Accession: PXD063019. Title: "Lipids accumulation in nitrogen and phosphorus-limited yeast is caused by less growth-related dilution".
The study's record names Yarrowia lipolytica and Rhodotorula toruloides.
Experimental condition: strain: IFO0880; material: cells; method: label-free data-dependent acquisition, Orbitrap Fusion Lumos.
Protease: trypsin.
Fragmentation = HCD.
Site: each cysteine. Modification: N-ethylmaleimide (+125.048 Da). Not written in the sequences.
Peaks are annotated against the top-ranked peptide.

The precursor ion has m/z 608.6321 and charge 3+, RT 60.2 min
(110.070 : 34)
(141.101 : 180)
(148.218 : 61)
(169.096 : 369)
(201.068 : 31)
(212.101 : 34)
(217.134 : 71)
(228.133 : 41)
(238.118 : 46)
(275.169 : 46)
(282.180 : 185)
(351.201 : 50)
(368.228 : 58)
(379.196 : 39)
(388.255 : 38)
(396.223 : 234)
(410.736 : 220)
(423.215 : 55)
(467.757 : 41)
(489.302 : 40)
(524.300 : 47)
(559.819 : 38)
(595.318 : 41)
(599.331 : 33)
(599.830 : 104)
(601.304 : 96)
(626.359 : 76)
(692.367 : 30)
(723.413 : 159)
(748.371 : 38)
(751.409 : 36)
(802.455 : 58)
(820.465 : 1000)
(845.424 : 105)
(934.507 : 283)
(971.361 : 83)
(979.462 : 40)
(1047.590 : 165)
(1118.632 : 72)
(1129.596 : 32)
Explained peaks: 723.413: a8; 845.424: y8; 601.304: y6; 423.215: y8++; 595.318: b6; 979.462: b9; 748.371: y7; 751.409: b8; 110.070: immonium H
Candidates, best first: {"SHTVGIVGCPFSGGQPR": "90%"}
Elemental formula: C79H122N24O24S
Monoisotopic mass: 1822.8785 Da
Measured neutral mass: 1822.874 Da
Residues the ladder does not order: S1-I6, V7-G8, S12-R17